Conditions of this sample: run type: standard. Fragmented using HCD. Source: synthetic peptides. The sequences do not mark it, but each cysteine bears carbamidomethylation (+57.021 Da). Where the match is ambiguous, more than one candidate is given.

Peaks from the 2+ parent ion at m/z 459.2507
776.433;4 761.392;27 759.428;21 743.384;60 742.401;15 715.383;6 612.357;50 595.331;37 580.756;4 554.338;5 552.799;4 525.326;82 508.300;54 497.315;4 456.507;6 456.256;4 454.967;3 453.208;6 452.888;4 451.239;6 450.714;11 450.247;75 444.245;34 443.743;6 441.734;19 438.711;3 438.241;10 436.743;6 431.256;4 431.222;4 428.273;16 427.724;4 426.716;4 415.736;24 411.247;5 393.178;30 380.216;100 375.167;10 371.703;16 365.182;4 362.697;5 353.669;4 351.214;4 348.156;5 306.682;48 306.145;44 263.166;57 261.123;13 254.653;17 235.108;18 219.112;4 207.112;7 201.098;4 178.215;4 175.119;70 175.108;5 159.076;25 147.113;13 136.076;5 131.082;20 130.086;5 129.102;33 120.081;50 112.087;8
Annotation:
- 175.119: y_1+ +R
- 428.273: y_3+ +PR
- 525.326: y_4+ +P
- 263.166: y_4++
- 612.357: y_5+ +S
- 306.682: y_5++
- 759.428: y_6+ +F
- 380.216: y_6++
- 415.736: y_7++ +A
- 159.076: b_2+ +SA
- 306.145: b_3+ +F
- 393.178: b_4+ +S
- 743.384: b_7+ +PPR
- 411.247: y_3-NH3+
- 508.300: y_4-NH3+
- 254.653: y_4-NH3++
- 595.331: y_5-NH3+
- 742.401: y_6-NH3+
- 371.703: y_6-NH3++
- 375.167: b_4-H2O+
- 131.082: a_2+
- 365.182: a_4+
- 715.383: a_7+
- 450.247: precursor-H2O++
- 207.112: internal FS-CO
- 219.112: internal AF
- 235.108: internal FS
- 351.214: internal PPR
- 112.087: R-NH3 immonium
- 120.081: F immonium
Best candidate: SAFSPPRR
Probability: 0.99
Modified residues: none
Molecular formula: C40H64N14O11
Theoretical neutral mass: 916.4879 Da
Precursor error: -1.1 ppm
Order taken from the database: P6-R7